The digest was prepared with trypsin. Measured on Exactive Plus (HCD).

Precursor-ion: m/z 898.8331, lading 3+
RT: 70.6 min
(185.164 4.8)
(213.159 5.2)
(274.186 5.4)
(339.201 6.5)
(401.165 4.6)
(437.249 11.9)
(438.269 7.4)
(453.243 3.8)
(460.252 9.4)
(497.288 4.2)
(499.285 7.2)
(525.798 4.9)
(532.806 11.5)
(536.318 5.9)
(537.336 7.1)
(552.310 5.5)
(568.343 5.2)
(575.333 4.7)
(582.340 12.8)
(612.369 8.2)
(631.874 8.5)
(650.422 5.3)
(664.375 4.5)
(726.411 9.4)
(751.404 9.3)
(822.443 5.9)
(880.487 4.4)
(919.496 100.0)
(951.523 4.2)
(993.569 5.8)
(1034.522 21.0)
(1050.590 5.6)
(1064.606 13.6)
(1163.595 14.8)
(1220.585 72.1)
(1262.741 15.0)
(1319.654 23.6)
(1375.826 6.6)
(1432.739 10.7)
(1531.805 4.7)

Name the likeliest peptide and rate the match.
LKAEGINPGLAVVLVGEDPASQVYVR
Est. probability: 99%

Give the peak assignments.
internal VL-CO 185.164 | internal VL 213.159 | y2 274.186 | internal PGLA 339.201 | internal VGED 401.165 | y3 437.249 | internal PGLAV 438.269 | y8++ 460.252 | b10++ 497.288 | b5 499.285 | b11++ 532.806 | y4 536.318 | internal PGLAVV 537.336 | b12++ 582.340 | b6 612.369 | b13++ 631.874 | y5 664.375 | b7 726.411 | y6 751.404 | y7 822.443 | b9 880.487 | y8 919.496 | b10 993.569 | y9 1034.522 | b11 1064.606 | y11 1220.585 | b13 1262.741 | y12 1319.654 | b14 1375.826 | y13 1432.739 | y14 1531.805